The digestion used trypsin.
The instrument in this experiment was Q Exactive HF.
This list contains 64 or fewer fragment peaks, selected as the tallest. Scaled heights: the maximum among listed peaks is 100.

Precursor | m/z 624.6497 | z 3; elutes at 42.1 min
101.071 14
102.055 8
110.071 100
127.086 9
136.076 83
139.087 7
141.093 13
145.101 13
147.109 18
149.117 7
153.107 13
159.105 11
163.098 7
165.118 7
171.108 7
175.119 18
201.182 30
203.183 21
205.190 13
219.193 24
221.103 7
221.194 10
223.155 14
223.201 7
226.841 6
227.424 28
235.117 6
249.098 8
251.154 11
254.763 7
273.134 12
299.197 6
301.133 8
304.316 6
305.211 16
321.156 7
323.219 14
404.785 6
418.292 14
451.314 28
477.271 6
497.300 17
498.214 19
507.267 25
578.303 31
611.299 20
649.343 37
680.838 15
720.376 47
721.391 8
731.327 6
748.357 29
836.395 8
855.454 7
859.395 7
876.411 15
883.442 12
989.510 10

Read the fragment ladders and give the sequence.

Precursor (3+) at m/z 624.6497: neutral mass 1870.927 Da.

Here is the y series, read from the C-terminus and starting from water plus a proton (19.018):
y1 175.119: +156.101 = R
y3 498.214: +323.095 = a mass that would fit C(+57.02) + Y
y4 611.299: +113.085 = L/I
y5 748.357: +137.058 = H
y6 876.411: +128.054 = Q
y7 989.510: +113.099 = L/I
Mass difference, last y ion to MH+: 882.42 = a stretch of undetermined residues

b-ion ladder, read starting at the N-terminus, from a single proton (1.007):
b2 507.267: +506.260 = a mass that would fit D + S, after taking off the terminal +304.21
b3 578.303: +71.036 = A
b4 649.343: +71.040 = A
b5 720.376: +71.033 = A
b6 883.442: +163.066 = Y

Combined: [gap 506.260]AAAYLQHL[gap 323.095]R. These steps give only the mass of each gap. L stands for leucine or isoleucine, which have the same mass.

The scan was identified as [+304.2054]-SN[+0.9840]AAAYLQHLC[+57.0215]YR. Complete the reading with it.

[+304.2054]-SN[+0.9840] accounts for the 506.260 gap (calc. 506.264).
C[+57.0215]Y accounts for the 323.095 gap (calc. 323.094).
Peptide mass: 1870.930 Da (calculated).

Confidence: 98%
Matched peaks: 175.12 is y1 | 498.21 is y3 | 611.30 is y4 | 748.36 is y5 | 876.41 is y6 | 989.51 is y7 | 507.27 is b2 | 578.30 is b3 | 649.34 is b4 | 720.38 is b5 | 883.44 is b6 | 321.16 is y2-17 | 731.33 is y5-17 | 859.40 is y6-17 | 101.07 is imm Q | 110.07 is imm H | 136.08 is imm Y | 305.21 is whole tag